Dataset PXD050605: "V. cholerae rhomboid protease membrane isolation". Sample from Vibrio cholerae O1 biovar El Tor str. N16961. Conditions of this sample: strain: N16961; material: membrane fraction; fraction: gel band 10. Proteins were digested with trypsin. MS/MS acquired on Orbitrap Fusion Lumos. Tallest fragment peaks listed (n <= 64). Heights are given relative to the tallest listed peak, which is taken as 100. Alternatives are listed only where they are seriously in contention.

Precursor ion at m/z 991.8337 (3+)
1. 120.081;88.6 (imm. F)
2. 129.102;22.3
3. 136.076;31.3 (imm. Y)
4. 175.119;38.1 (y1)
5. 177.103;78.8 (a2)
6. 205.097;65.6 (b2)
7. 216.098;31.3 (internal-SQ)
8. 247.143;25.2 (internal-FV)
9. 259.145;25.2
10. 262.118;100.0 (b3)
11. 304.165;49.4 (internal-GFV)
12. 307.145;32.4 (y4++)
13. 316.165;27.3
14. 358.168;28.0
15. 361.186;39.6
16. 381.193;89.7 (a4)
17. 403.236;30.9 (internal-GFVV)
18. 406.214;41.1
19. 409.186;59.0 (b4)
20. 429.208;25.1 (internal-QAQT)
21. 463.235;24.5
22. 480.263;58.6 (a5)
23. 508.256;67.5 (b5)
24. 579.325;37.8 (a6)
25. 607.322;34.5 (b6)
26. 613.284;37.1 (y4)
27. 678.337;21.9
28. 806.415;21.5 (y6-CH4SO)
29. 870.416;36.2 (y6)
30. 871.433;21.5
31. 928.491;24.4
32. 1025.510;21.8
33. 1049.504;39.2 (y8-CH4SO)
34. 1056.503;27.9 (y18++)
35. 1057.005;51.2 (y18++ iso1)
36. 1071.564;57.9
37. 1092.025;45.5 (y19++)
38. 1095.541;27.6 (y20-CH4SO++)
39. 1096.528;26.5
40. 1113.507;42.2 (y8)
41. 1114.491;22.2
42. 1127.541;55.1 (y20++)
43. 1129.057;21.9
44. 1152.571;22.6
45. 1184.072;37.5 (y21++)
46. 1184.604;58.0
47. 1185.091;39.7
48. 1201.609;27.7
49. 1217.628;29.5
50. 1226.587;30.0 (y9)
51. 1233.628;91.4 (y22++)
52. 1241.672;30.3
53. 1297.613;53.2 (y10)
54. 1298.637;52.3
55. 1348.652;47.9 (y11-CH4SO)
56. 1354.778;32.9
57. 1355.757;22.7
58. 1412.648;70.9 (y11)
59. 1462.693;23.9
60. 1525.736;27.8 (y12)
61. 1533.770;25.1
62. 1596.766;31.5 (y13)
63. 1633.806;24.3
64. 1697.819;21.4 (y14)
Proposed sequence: GFGFVVIAASQAQTAIDALNEKEYM(ox)QR (high)
Mods: oxidation on M25
Chemical formula: C131H205N35O42S
Calculated monoisotopic mass: 2972.4702 Da
Mass error: +3.0 ppm
Matched intensity: 68%
Cleavages seen: 18 of 26
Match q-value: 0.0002
Protein match: RNA-binding protein (VC_0159, Q9KVI6)
Precursor neutral mass: 2972.479 Da